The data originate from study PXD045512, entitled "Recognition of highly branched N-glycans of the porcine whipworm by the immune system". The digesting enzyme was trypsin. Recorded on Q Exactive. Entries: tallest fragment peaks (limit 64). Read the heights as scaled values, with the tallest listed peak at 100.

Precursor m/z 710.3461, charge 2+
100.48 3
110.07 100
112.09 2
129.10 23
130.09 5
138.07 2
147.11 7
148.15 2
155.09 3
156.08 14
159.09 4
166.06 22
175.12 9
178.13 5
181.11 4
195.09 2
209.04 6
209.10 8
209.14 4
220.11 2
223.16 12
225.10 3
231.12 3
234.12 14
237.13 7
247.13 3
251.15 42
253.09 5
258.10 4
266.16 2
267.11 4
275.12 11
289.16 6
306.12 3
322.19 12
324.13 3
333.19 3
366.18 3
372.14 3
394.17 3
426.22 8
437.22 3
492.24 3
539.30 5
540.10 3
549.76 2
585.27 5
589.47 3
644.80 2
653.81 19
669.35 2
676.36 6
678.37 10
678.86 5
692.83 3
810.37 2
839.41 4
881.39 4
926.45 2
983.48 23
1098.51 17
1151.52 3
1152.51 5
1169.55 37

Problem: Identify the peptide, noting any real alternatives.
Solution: LHADGSYHLHNR (confident)

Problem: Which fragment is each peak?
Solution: 110.07 [imm(H)], 251.15 [b2], 1169.55 [y10], 983.48 [y8], 653.81 [y11^2], 1098.51 [y9], 223.16 [a2], 322.19 [b3], 175.12 [y1], 426.22 [y3], 209.10 [int(HA)], 676.36 [y5], 289.16 [y2], 1152.51 [y10-NH3], 539.30 [y4], 585.27 [y10^2], 881.39 [b8], 839.41 [y6], 181.11 [int(HA-CO)], 492.24 [y8^2], 324.13 [int(HAD)], 1151.52 [y10-H2O], 437.22 [b4], 926.45 [y7], 644.80 [y11-H2O^2], 112.09 [imm(R-NH3)], 549.76 [y9^2]

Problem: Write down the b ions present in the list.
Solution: b2, b3, b4 and b8.

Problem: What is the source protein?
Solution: Galactokinase (M513_07559, A0A085NCJ7), residues 275 to 286.